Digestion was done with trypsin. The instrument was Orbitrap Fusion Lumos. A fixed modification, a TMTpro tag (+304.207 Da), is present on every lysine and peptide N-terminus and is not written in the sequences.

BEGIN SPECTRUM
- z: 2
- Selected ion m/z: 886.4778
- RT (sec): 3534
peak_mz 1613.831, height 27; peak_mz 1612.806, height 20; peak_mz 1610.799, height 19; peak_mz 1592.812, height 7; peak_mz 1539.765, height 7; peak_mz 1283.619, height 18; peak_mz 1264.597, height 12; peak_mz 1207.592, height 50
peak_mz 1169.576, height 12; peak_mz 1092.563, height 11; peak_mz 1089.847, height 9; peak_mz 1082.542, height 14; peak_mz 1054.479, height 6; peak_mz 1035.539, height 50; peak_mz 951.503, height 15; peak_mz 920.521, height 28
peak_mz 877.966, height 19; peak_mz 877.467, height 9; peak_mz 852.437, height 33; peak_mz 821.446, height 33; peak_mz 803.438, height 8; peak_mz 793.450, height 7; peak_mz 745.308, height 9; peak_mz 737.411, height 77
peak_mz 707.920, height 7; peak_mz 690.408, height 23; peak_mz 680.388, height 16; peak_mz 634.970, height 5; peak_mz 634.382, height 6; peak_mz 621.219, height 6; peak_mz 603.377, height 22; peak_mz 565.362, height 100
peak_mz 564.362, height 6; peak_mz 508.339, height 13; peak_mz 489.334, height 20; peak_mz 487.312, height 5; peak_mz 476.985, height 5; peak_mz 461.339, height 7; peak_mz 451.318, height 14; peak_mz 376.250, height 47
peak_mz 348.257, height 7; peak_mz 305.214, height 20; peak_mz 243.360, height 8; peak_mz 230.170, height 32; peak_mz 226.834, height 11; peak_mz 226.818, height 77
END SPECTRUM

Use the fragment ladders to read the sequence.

The uncharged mass of the precursor at m/z 886.4778 (2+) is 1770.941 Da.

y ladder, read from the C-terminal end, beginning with water plus a proton (19.018):
y1 451.318: +432.300 = K(+304.21)
y2 508.339: +57.021 = G
y3 565.362: +57.023 = G
y4 680.388: +115.026 = a mass that would fit D
y5 737.411: +57.023 = G
y6 852.437: +115.026 = D
y7 951.503: +99.066 = V
y8 1082.542: +131.039 = M
y9 1169.576: +87.034 = S
y10 1283.619: +114.043 = N
Last y ion to MH+: 488.33 = perhaps A + L/I, after taking off the terminal +304.21 (order unknown)

b series | from N-terminus | start H+ (1.007):
b1 376.250: +375.243 = A with the terminal +304.21
b2 489.334: +113.084 = L/I
b3 603.377: +114.043 = N
b4 690.408: +87.031 = S
b5 821.446: +131.038 = M
b6 920.521: +99.075 = V
b7 1035.539: +115.018 = D
b8 1092.563: +57.024 = G
b9 1207.592: +115.029 = a mass that would fit D
Remaining mass between the last b ion and MH+ - H2O: 546.35 = perhaps K(+304.21) + N (order unknown)

These steps get as far as ALNSMVDG(115.029 Da)GGK, leaving the gaps open. Any L could be I.

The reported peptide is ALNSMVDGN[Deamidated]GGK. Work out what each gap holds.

- N[Deamidated]: calculated 115.027, observed 115.029
Peptide mass: 1770.943 Da (calculated).

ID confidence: 99%
Assigned peaks:
565.362 → y3
737.411 → y5
1207.592 → b9
1035.539 → b7
376.250 → b1
821.446 → b5
852.437 → y6
920.521 → b6
690.408 → b4
603.377 → b3
489.334 → b2
305.214 → intact tag
877.966 → prec-NH3 2+
1283.619 → y10
680.388 → y4
951.503 → y7
1082.542 → y8
451.318 → y1
508.339 → y2
1169.576 → y9
1092.563 → b8
877.467 → prec-H2O 2+
803.438 → b5-H2O
793.450 → a5
348.257 → a1
461.339 → a2